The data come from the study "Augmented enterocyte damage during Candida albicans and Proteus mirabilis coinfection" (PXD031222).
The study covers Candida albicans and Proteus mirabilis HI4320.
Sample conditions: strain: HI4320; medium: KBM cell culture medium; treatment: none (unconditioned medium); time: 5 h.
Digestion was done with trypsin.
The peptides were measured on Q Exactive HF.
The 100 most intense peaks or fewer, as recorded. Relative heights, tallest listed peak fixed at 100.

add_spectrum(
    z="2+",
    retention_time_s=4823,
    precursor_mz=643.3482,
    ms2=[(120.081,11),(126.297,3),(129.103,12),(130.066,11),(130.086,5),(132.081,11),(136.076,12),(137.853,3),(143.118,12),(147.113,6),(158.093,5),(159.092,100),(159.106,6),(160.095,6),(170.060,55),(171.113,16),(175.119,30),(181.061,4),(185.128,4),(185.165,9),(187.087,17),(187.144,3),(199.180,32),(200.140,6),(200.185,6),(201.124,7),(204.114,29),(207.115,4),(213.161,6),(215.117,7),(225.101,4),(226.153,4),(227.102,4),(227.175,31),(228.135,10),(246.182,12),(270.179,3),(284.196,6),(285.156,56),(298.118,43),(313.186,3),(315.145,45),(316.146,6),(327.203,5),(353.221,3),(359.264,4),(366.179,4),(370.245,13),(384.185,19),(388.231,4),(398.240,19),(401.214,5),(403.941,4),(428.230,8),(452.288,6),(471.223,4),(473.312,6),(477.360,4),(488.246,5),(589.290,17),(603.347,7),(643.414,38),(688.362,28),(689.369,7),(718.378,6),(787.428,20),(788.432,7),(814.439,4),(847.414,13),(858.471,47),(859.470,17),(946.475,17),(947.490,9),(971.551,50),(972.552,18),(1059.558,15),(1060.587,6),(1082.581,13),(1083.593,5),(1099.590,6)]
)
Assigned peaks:
  175.119 y(1) +R
  401.214 y(3) +PE
  488.246 y(4) +S
  589.290 y(5) +T
  688.362 y(6) +V
  787.428 y(7) +V
  858.471 y(8) +A
  971.551 y(9) +I
  315.145 b(2) +WQ
  428.230 b(3) +I
  158.093 y(1)-NH3
  384.185 y(3)-NH3
  471.223 y(4)-NH3
  1082.581 y(10)-NH3
  298.118 b(2)-NH3
  143.118 int AV-CO
  171.113 int AV
  185.128 int IA
  201.124 int VT
  227.102 int PE
  270.179 int AVV
  284.196 int IAV
  313.186 int QIA
  159.092 imm(W)
  160.095 imm(W) M+1
  316.146 b(2) M+1
  689.369 y(6) M+1
  788.432 y(7) M+1
  859.470 y(8) M+1
  972.552 y(9) M+1
  1083.593 y(10)-NH3 M+1
Possible identities:
1. WQIAVVTSPER | firm, 99%
Modifications: none | Molecular formula: C58H92N16O17 | Mass error: -0.6 ppm | Explained intensity: 50% | Bond coverage: 8 of 10 | Species: Proteus mirabilis | Neutral mass: 1284.682 Da | Order not shown by the fragments: W1-Q2, P9-E10